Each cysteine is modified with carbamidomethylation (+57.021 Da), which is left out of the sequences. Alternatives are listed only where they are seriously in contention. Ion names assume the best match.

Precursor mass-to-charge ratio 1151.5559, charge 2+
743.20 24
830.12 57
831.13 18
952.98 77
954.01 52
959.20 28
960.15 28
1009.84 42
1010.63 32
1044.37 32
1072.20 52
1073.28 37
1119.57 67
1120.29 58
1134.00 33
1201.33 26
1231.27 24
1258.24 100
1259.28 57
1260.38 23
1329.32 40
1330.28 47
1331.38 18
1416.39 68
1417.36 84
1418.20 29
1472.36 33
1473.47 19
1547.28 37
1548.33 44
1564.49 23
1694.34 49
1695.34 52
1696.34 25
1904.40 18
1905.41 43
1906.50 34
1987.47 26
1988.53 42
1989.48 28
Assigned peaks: y8 at 743.20; y9 at 830.12; y10 at 959.20; y11 at 1072.20; y12 at 1201.33; y13 at 1258.24; y14 at 1329.32; y15 at 1416.39; y16 at 1547.28; y17 at 1694.34; y19 at 1904.40; y19 2+ at 952.98; y20 2+ at 1009.84; b10 at 1044.37; b14 at 1472.36; b20 at 1987.47; y9 13C at 831.13; y11 13C at 1073.28; y13 13C at 1259.28; b14 13C at 1473.47; y17 13C at 1695.34
Plausible peptides:
1. LGINPIM[+15.9949]MSAGELESGNAGEPAK, probability 0.75
2. LGINPIMM[+15.9949]SAGELESGNAGEPAK, probability 0.25
Precursor neutral mass: 2301.097 Da

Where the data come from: The sample derives from Ceratopteris richardii. Recorded for this sample: run type: fraction series; material: frond extract; extract: native extract, size exclusion chromatography. Proteins were cut into peptides with trypsin. Which instrument? Orbitrap Fusion. Fragment m/z values are accurate only to about 0.5.